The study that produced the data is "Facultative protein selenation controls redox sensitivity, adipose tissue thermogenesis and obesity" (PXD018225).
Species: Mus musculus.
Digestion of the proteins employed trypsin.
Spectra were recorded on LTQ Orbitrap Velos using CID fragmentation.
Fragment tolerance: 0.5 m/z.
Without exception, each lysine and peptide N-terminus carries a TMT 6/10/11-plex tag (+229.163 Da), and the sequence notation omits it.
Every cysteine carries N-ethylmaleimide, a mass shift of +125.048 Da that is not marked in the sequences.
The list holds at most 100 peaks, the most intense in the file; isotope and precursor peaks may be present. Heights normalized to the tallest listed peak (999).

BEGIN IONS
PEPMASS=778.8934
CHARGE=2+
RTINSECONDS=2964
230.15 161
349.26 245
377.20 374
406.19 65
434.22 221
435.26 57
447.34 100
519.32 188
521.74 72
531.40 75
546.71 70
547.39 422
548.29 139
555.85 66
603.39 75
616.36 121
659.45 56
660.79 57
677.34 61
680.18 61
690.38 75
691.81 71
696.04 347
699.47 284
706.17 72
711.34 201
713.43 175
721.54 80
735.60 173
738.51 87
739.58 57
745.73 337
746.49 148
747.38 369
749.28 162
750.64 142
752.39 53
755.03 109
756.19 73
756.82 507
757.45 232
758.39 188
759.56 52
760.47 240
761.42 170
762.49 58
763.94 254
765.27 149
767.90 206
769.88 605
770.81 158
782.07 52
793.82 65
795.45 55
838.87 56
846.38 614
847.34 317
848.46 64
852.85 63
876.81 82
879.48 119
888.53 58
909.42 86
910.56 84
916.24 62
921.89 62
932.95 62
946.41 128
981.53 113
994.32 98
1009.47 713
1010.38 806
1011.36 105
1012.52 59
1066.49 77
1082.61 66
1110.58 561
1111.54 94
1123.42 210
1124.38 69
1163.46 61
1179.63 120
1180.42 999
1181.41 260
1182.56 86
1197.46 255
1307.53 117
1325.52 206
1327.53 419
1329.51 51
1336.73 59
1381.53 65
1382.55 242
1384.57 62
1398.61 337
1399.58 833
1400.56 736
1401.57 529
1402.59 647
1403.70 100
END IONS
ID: FGLCAYTSQGR
How sure: near certain
Other possibilities: none found
Formula: C66[13C]4H106N17[15N]O20S | Calculated monoisotopic mass: 1555.7656 Da | Precursor error: +4.3 ppm | Intensity explained: 46% | Bonds covered: 9 of 10 | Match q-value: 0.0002 | Protein's organism: Mus musculus | Measured neutral mass: 1555.772 Da
Matched peaks: y4+ (447.34); y6+ (711.34); y8+ (1010.38); y9+ (1123.42); y10+ (1180.42); b1+ (377.20); b2+ (434.22); b3+ (547.39); b5+ (846.38); b6+ (1009.47); b7+ (1110.58); b8+ (1197.46); b9+ (1325.52); b10+ (1382.55); y7-NH3+ (765.27); y10-NH3+ (1163.46); b4-H2O+ (757.45); b8-H2O+ (1179.63); b9-H2O+ (1307.53); a1+ (349.26); a2+ (406.19); a3+ (519.32); a4+ (747.38); prec-H2O++ (769.88); b2+ isotope (435.26); b5+ isotope (847.34); y8+ isotope (1011.36); b7+ isotope (1111.54); y9+ isotope (1124.38); y10+ isotope (1181.41)